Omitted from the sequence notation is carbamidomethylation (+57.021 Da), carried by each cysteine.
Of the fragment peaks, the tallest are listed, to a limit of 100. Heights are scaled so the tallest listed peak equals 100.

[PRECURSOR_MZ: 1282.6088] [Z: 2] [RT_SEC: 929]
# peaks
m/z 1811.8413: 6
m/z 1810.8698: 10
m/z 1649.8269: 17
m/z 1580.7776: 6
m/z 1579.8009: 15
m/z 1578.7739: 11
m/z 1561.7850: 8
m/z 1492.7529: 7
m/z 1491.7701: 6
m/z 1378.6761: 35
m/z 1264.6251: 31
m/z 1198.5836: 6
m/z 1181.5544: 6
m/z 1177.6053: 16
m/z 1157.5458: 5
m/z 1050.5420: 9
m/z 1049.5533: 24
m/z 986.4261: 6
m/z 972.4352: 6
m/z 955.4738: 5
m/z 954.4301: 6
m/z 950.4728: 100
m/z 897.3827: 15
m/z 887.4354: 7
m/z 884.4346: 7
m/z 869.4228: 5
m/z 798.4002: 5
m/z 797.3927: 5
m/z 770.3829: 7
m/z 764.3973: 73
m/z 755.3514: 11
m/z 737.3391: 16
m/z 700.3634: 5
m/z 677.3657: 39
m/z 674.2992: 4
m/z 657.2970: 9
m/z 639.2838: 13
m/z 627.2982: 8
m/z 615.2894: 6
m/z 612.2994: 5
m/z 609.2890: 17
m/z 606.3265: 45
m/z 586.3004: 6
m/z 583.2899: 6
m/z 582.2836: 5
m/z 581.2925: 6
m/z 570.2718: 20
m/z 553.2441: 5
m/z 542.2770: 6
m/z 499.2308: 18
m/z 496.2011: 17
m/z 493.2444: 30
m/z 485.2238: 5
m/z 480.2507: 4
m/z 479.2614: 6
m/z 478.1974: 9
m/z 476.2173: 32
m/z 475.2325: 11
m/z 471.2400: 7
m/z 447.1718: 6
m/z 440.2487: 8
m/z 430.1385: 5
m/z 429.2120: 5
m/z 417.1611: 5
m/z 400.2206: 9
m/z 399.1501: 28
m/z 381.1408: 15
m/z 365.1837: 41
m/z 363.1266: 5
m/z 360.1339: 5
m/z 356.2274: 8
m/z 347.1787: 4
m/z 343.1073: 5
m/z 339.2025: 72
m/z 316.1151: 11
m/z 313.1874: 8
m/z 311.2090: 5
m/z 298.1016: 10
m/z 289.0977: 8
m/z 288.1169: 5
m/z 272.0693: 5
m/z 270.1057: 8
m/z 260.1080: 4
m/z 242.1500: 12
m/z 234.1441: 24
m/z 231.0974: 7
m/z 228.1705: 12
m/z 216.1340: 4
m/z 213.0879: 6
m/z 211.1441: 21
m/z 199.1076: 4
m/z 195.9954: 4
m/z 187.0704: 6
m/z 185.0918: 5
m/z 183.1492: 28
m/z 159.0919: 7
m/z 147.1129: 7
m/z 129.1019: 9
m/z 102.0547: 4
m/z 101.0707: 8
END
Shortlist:
  EGETPLQCASLNSQVWSALQMSK [99%]
Modified residues: only the fixed ones
Mass error: -0.6 ppm
Share of listed intensity explained: 76%
Backbone bonds with an ion: 20 of 22
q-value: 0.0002
Precursor neutral mass: 2563.203 Da
Order not fixed by the main ion series: E1-G2, P5-L6
Fragment annotation: Q immonium at 101.07, a(1) at 102.05, y(1)-H2O at 129.10, y(1) at 147.11, W immonium at 159.09, PL-CO internal at 183.15, b(2) at 187.07, TP internal at 199.11, PL internal at 211.14, ET-H2O internal at 213.09, y(2)-H2O at 216.13, ET internal at 231.10, y(2) at 234.14, LQ internal at 242.15, QM internal at 260.11, a(3) at 288.12, QC internal at 289.10, b(3)-H2O at 298.10, ALQ internal at 313.19, b(3) at 316.12, PLQ internal at 339.20, y(3)-H2O at 347.18, QCA internal at 360.13, y(3) at 365.18, b(4)-H2O at 399.15, SALQ internal at 400.22, b(4) at 417.16, NSQV internal at 429.21, TPLQ internal at 440.25, y(4)-H2O at 475.23, y(4)-NH3 at 476.22, y(4) at 493.24, b(5)-H2O at 496.20, PLQC internal at 499.23, PLQCA internal at 570.27, y(5) at 606.33, b(6)-H2O at 609.29, b(6) at 627.30, PLQCAS internal at 657.30, y(6) at 677.37, b(7)-H2O at 737.34, b(7) at 755.35, y(7) at 764.40, b(8)-H2O at 897.38, y(8) at 950.47, b(9) at 986.43, y(9) at 1049.55, y(10) at 1177.61, y(11) at 1264.63, y(12) at 1378.68, y(13) at 1491.77, y(14)-NH3 at 1561.79, y(14) at 1578.77, y(15) at 1649.83

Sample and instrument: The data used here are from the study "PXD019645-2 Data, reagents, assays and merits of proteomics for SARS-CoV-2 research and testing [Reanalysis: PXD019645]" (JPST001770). The study provides deep-scale proteomes of cell lines used in SARS-CoV-2 research (Calu-3, Caco-2, ACE2-transfected A549 and Vero E6) and follows proteome changes in Vero E6 cells on viral infection. It also builds spectral libraries for DIA and PRM assays of SARS-CoV-2 proteins. The digestion used trypsin. Spectra from Orbitrap Fusion Lumos.